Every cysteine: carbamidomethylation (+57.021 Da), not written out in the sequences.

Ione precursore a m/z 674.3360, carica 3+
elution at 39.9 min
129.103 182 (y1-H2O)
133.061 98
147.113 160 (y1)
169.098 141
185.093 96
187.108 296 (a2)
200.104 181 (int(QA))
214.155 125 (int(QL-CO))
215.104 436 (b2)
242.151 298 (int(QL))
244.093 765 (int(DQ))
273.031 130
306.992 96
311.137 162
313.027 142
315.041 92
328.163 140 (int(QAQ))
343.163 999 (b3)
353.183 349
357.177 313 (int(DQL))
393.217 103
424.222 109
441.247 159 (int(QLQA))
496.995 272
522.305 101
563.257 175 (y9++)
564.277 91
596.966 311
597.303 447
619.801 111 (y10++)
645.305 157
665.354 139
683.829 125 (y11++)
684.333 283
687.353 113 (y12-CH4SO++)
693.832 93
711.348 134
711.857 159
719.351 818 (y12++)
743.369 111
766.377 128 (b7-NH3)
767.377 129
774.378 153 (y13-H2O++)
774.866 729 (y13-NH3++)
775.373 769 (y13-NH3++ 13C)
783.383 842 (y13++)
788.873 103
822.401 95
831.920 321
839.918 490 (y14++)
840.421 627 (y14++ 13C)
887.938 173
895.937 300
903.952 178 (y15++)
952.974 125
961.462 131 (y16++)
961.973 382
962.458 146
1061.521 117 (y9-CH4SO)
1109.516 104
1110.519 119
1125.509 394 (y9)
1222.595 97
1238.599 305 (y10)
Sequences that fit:
1) VDQLQAQLSTQEKEM[Oxidation]EK (0.99)
Formula: C83H141N23O33S
Mass error: +3.9 ppm
Share of listed intensity explained: 63%
Bond coverage: 9 of 16
Taxon: Homo sapiens
Measured neutral mass: 2019.986 Da
Order not fixed by the main ion series: S9-E16

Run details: The sample material stems from Homo sapiens. Protease used: trypsin. Fragmentation = HCD.